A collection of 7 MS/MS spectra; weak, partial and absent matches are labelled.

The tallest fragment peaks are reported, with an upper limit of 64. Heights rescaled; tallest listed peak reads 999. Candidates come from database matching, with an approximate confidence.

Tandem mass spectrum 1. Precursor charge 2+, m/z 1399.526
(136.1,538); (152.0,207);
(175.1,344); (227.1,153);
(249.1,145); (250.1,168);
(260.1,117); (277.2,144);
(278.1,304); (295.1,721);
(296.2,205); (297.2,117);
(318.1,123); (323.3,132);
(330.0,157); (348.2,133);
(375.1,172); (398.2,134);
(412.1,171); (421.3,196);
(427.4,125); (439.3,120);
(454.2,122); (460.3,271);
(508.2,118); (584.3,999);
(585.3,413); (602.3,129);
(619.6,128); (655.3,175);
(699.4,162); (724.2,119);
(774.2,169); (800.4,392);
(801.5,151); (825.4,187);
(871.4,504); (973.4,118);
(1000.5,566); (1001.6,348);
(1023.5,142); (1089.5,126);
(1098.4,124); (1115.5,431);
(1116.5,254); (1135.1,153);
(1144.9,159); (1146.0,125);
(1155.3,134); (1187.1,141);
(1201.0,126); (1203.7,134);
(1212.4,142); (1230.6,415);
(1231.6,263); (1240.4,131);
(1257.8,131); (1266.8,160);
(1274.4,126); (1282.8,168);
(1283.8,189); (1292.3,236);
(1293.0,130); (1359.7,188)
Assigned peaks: none made
Likeliest peptide: unknown

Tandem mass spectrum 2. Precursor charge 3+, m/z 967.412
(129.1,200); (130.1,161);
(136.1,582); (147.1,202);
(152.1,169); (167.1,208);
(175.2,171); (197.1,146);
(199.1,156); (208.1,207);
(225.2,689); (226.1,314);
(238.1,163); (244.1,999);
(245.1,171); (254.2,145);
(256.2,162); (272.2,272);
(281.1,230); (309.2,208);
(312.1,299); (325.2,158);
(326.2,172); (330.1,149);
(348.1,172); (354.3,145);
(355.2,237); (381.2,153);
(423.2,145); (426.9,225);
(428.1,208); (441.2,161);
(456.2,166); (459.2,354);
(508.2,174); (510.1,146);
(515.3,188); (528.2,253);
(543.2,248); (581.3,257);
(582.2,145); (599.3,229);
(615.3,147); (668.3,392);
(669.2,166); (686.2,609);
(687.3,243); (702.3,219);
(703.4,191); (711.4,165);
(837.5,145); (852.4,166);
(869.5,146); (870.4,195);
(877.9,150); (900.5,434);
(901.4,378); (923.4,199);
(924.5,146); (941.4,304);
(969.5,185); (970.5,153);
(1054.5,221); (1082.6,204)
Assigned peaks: 129.1 is y1-H2O; 147.1 is y1; 197.1 is a2; 225.2 is b2; 244.1 is y2; 312.1 is b3; 355.2 is y3-NH3; 423.2 is b4-H2O; 441.2 is b4 or y4-H2O; 459.2 is y4; 528.2 is b5; 581.3 is b6-H2O; 599.3 is b6; 668.3 is b7-H2O; 669.2 is b7-H2O M+1; 686.2 is b7; 687.3 is b7 M+1; 702.3 is y6; 870.4 is b9; 900.5 is y8; 923.4 is b10-H2O; 924.5 is b10-H2O M+1; 941.4 is b10; 969.5 is y9-H3PO4; 1054.5 is b11; 1082.6 is y10-H3PO4
Likeliest peptide: SHSESASPSALSSS(+79.97)PNNLS(+79.97)PTGWSQPK
Estimated probability: 60%
Lower-ranked matches: SHSESASPSALSS(+79.97)SPNNLS(+79.97)PTGWSQPK, 20%; SHSESASPSALS(+79.97)SSPNNLS(+79.97)PTGWSQPK, 15%
Localization is not certain.

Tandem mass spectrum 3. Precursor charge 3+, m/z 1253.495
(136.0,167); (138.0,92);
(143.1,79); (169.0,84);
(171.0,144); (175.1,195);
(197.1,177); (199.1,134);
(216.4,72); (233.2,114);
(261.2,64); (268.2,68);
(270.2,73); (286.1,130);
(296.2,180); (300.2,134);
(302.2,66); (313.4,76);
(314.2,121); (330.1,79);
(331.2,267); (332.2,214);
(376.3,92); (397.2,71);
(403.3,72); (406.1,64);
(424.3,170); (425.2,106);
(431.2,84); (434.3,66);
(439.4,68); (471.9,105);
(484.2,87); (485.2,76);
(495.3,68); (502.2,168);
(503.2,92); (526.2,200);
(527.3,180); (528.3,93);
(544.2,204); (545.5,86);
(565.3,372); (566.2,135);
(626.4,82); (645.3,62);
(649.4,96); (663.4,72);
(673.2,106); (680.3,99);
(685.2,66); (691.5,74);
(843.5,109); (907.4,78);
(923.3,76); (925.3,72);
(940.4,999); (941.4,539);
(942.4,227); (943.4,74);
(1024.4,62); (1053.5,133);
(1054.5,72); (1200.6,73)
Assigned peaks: none made
Likeliest peptide: not identified

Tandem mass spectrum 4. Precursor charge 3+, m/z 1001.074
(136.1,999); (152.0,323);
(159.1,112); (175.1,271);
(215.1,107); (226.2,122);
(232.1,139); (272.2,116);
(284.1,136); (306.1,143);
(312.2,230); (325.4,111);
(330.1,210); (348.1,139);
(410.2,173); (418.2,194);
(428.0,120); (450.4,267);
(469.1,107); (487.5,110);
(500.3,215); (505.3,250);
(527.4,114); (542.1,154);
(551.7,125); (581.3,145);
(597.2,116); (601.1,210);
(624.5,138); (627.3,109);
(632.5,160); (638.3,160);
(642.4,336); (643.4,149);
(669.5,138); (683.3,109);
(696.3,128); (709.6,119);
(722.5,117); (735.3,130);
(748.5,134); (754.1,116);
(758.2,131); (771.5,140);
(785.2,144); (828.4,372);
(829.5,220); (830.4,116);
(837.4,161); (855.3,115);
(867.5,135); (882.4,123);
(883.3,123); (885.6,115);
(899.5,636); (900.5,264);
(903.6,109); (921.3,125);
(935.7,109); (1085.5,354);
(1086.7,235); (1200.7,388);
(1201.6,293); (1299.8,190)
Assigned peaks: 175.1 is y1; 215.1 is y2-NH3; 232.1 is y2; 348.1 is b3-H3PO4; 418.2 is y4 or a3; 450.4 is y9 2+; 505.3 is y5; 601.1 is y12 2+; 642.4 is y6; 643.4 is y6 M+1; 758.2 is y16 2+; 771.5 is y7; 785.2 is b8-H3PO4; 828.4 is y8; 829.5 is y8 M+1; 855.3 is a8; 885.6 is y19-H2O 2+; 899.5 is y9; 900.5 is y9 M+1; 1085.5 is y11; 1086.7 is y11 M+1; 1200.7 is y12; 1201.6 is y12 M+1; 1299.8 is y13
Likeliest peptide: T(+79.97)S(+79.97)PADHGGSVGSESGGSAVDSVAGEHSVSGR at M+1
Estimated probability: 30%
Lower-ranked matches: TS(+79.97)PADHGGSVGSESGGS(+79.97)AVDSVAGEHSVSGR at M+1, 20%; TS(+79.97)PADHGGS(+79.97)VGSESGGSAVDSVAGEHSVSGR at M+1, 15%; TS(+79.97)PADHGGSVGS(+79.97)ESGGSAVDSVAGEHSVSGR at M+1, 15%; another sequence or form, 20%
Localization is not certain.

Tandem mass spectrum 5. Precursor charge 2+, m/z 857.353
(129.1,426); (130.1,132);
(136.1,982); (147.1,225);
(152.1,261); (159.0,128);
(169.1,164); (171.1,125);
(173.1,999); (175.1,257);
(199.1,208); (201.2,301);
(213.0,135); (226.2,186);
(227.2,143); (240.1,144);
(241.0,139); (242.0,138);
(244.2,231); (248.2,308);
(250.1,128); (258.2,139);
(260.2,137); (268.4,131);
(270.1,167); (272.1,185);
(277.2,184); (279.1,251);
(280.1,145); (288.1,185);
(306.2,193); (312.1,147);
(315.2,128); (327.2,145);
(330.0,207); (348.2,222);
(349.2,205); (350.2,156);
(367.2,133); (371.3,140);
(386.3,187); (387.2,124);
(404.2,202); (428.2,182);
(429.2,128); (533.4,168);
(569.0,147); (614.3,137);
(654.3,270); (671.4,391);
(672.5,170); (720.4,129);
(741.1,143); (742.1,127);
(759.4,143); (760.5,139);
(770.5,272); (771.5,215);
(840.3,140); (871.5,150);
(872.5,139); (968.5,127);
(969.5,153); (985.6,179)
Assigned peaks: none made
Likeliest peptide: no confident match

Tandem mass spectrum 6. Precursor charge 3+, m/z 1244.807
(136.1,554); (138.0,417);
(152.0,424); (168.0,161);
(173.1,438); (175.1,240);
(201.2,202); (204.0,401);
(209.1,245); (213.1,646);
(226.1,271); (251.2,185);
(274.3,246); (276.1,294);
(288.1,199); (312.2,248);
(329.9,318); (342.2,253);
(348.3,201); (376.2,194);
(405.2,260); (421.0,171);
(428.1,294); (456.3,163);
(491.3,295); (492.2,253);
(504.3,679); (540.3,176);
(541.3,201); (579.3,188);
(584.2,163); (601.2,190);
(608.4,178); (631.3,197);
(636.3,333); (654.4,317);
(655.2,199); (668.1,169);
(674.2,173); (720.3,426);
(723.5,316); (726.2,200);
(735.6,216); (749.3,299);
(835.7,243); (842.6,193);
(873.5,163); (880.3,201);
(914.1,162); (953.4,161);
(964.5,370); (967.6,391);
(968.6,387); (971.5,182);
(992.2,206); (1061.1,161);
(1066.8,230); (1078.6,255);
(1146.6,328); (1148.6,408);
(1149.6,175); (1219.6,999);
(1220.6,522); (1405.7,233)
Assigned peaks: none made
Likeliest peptide: none found

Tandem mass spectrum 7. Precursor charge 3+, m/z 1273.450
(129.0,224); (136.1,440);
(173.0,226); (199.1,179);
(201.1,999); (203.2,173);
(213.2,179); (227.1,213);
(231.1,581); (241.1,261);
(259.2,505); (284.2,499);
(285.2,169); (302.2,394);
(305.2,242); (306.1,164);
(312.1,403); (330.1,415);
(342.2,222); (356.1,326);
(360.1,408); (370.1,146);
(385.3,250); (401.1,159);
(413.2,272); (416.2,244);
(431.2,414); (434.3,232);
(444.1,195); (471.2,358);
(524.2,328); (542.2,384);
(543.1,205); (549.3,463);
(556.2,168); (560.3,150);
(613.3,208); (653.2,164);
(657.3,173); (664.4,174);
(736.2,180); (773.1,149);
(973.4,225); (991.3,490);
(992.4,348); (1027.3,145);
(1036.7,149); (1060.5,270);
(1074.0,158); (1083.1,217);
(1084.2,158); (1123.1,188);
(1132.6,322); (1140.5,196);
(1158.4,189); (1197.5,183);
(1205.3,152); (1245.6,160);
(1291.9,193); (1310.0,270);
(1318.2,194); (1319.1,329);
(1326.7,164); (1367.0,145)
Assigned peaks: none made
Likeliest peptide: not identified

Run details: Sample origin: Mus musculus. Instrument = Orbitrap Fusion Lumos. Low-resolution MS/MS; allow 0.5 m/z on fragment masses.